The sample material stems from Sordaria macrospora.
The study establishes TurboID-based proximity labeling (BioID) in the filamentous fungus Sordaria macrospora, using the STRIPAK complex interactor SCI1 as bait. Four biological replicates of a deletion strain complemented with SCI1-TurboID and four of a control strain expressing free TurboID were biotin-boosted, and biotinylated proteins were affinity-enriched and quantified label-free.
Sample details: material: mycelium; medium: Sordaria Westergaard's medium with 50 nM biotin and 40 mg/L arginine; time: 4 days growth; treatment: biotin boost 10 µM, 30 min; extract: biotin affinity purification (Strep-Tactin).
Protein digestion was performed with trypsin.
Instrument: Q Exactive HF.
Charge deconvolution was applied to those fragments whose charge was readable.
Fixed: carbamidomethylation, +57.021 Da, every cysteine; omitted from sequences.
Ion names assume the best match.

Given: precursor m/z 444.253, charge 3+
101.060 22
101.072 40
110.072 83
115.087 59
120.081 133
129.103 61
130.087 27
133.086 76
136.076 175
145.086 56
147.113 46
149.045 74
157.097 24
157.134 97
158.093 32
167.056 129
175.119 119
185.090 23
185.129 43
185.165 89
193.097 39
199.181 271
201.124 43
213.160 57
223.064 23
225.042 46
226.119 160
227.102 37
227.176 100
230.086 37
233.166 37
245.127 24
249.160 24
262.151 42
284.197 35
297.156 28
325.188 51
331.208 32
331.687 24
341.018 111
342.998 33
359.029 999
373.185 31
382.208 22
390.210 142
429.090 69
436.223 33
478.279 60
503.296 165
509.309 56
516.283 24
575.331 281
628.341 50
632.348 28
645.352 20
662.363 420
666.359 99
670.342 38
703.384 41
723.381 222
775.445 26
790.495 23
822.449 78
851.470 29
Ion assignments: y1 +R at 175.12, y2 +S at 262.15, y3 +Q at 390.21, y4 +L at 503.30, y5 +Y at 666.36, y6 +G at 723.38, y7 +V at 822.45, b2 +VL at 213.16, b3 +A at 284.20, b5 +PQ at 509.31, y1-NH3 at 158.09, y2-NH3 at 245.13, y3-NH3 at 373.19, a2 at 185.17, internal APQ at 297.16, internal PQV at 325.19, internal PQVG at 382.21, imm(Q) at 101.07, imm(Y) at 136.08
Top candidate: VLAPQVGYLQSR
Match confidence: 99%
Alternative assignments: n/a
Formula: C60H99N17O17 | Theoretical neutral mass: 1329.7405 Da | Intensity explained: 27% | Cleavages seen: 9 of 11 | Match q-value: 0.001 | Organism: Sordaria macrospora | Cleavage: one end was not made by the enzyme